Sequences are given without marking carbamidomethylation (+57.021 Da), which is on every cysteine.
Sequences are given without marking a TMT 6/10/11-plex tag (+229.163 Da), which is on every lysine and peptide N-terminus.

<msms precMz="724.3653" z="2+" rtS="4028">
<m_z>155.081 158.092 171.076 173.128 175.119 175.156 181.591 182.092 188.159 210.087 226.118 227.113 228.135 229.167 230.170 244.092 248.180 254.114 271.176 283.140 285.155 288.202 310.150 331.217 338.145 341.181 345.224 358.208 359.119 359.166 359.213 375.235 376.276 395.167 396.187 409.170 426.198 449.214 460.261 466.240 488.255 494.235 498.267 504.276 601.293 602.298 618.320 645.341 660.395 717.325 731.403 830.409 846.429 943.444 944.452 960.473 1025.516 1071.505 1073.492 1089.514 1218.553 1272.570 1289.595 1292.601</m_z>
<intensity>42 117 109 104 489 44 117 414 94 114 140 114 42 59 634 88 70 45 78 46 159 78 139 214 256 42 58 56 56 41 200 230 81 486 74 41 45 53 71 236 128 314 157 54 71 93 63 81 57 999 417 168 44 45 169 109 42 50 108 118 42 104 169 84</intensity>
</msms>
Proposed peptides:
  EENDINESIR (prob. 99%)
Mods: only the fixed ones | Molecular formula: C56[13C]4H99N16[15N]O24 | Calculated monoisotopic mass: 1446.7153 Da | Explained intensity: 54% | Cleavages seen: 9 of 9 | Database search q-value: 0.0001 | Precursor neutral mass: 1446.716 Da
What each peak is:
- 158.092: y1-17
- 175.119: y1
- 228.135: internal-IN
- 230.170: cleaved tag
- 244.092: internal-EN
- 271.176: y2-17
- 288.202: y2
- 331.217: a1
- 358.208: y3-17
- 359.119: internal-END
- 359.213: b1
- 375.235: y3
- 460.261: a2
- 488.255: b2
- 504.276: y4
- 601.293: y5-17
- 602.298: b3
- 618.320: y5
- 717.325: b4
- 731.403: y6
- 830.409: b5
- 846.429: y7
- 943.444: y8-17
- 944.452: b6
- 960.473: y8
- 1071.505: y9-18
- 1073.492: b7
- 1089.514: y9

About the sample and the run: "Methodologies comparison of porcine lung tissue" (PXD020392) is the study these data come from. Sample from Sus scrofa domesticus. Sample details: material: lung tissue; tmt mix: control and hydrogen sulfide inhalation lung samples; fraction: fraction 4. Enzyme: trypsin. Spectra were recorded on Orbitrap Fusion Lumos using HCD fragmentation.